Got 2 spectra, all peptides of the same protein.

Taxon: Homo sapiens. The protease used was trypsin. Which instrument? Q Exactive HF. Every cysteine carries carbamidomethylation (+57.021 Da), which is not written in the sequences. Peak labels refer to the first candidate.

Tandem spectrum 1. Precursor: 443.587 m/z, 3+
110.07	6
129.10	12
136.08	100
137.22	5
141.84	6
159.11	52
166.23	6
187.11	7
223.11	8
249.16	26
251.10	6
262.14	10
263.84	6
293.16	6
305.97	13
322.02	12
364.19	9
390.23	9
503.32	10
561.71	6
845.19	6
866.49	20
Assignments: 262.14: y2; 390.23: y3; 503.32: y4; 866.49: y7; 364.19: b3; 129.10: y1-H2O; 187.11: y3-NH3++; 249.16: a2; 223.11: int(YS-CO); 251.10: int(YS); 136.08: imm(Y)
Proposed peptides:
1. LYSVSYLLKDK: 0.99

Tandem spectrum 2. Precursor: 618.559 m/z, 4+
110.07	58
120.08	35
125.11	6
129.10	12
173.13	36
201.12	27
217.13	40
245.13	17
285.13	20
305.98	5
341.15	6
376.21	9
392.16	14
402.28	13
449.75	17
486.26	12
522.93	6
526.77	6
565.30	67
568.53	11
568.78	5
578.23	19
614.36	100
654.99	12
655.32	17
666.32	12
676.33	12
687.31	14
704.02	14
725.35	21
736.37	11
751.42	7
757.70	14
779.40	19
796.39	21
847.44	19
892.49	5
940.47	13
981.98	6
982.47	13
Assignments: 402.28: y3; 614.36: y5; 751.42: y6; 376.21: y6++; 449.75: y7++; 847.44: y14++; 565.30: y14+++; 940.47: y16++; 676.33: y17+++; 725.35: y18+++; 757.70: y19+++; 568.53: y19++++; 201.12: b2; 129.10: y1-H2O; 173.13: a2; 217.13: int(PF-CO); 245.13: int(PF); 285.13: int(FH); 341.15: int(PQD); 392.16: int(PFM(ox)); 578.23: int(PFM(ox)AD); 110.07: imm(H); 120.08: imm(F); 568.78: y19++++ 13C
Proposed peptides:
1. LSPFM(ox)ADIRDAPQDFHPDRVK: 0.99

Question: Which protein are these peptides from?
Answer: Filamin-A (FLNA, P21333).